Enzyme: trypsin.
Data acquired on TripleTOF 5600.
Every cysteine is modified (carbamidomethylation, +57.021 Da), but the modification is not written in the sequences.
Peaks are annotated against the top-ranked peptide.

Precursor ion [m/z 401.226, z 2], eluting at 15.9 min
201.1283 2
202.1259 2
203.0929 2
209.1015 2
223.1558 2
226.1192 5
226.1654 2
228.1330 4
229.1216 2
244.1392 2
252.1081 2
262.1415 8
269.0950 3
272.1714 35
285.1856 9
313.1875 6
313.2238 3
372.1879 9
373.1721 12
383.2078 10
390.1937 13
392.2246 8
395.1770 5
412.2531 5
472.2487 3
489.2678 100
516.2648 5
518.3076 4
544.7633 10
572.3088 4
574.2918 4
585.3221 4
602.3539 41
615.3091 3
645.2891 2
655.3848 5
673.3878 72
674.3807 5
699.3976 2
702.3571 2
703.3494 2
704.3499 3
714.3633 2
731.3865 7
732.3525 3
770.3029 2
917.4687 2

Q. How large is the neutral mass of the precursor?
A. It comes to 800.437 Da, via (m/z − 1.00728) × 2.

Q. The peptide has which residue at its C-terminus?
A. Residue: lysine (K).

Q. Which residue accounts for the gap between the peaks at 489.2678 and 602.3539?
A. A difference of 113.0861 is observed; it matches leucine or isoleucine (L/I), residue mass 113.0841.

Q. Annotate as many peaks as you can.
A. 262.1415 [y2 +DK]; 390.1937 [y3 +Q]; 489.2678 [y4 +V]; 602.3539 [y5 +I]; 673.3878 [y6 +A]; 313.1875 [b4]; 412.2531 [b5 +V]; 372.1879 [y3-H2O]; 373.1721 [y3-NH3]; 472.2487 [y4-NH3]; 585.3221 [y5-NH3]; 655.3848 [y6-H2O]; 392.2246 [precursor-H2O 2+]; 228.1330 [internal VQ]

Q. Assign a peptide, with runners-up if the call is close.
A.
  GAAIVQDK	99%

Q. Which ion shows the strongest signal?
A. Ion y4 is the peak at m/z 489.2678: the last 4 residues (VQDK), charge 1+.

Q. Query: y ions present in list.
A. y2, y3, y4, y5 and y6.

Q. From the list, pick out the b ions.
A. b4 and b5.